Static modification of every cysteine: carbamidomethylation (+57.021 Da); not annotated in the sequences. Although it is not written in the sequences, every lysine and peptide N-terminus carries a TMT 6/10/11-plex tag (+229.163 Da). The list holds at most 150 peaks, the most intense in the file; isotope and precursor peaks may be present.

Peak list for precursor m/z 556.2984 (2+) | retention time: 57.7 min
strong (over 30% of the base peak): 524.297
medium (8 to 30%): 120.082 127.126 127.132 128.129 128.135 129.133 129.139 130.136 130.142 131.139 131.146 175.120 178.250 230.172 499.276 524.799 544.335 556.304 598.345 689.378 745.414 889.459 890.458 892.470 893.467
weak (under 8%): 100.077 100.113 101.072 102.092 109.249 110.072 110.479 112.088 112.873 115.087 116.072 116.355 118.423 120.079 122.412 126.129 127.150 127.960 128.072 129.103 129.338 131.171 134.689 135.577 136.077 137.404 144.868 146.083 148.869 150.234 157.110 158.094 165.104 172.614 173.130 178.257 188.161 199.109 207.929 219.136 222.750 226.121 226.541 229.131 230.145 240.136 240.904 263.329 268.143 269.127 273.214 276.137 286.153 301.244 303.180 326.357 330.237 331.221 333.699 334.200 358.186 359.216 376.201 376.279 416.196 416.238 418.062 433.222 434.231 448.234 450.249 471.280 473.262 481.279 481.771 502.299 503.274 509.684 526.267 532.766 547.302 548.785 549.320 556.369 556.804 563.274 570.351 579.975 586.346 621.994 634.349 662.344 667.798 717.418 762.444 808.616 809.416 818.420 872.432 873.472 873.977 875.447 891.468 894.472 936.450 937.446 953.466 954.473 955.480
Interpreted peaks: y1 +R 175.120, y2 +Q 303.180, y3 +F 450.249, y4 +V 549.320, b1 +E 359.216, b2 +G 416.238, b3 +M[Oxidation] 563.274, b4 +V 662.344, b5 +F 809.416, y1-H2O 157.110, y1-NH3 158.094, y2-NH3 286.153, y3-NH3 433.222, y6-CH4SO 689.378, b3-CH4SO 499.276, b4-CH4SO 598.345, b5-CH4SO 745.414, b6-CH4SO 873.472, a1 331.221, a4 634.349, p-CH4SO²⁺ 524.297, immonium Q 101.072, immonium R-NH3 112.088, immonium F 120.082, tag ion 230.172, tag reporter 126.129, tag reporter 127.126, tag reporter 127.132, tag reporter 128.129, tag reporter 128.135, tag reporter 129.133, tag reporter 129.139, tag reporter 130.136, tag reporter 130.142, tag reporter 131.139, tag reporter 131.146, p-CH4SO²⁺ 13C 524.799
Possible sequences:
  EGM[Oxidation]VFQR 99%
Elemental formula: C45[13C]4H79N12[15N]O14S
Explained intensity: 58%
From protein: Helicase domain protein (Dhaf_0637, B8FV56)
Location: 614-620
Neutral mass: 1110.582 Da
Order taken from the database: none

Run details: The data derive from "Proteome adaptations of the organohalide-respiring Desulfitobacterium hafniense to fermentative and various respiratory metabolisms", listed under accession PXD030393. This one is from Desulfitobacterium hafniense DCB-2. Sample details: strain: DCB-2; material: cells; extract: OFF-Gel peptide fraction; fraction: 08. Proteolysis: trypsin. Instrument: Orbitrap Fusion Lumos; fragmentation: HCD.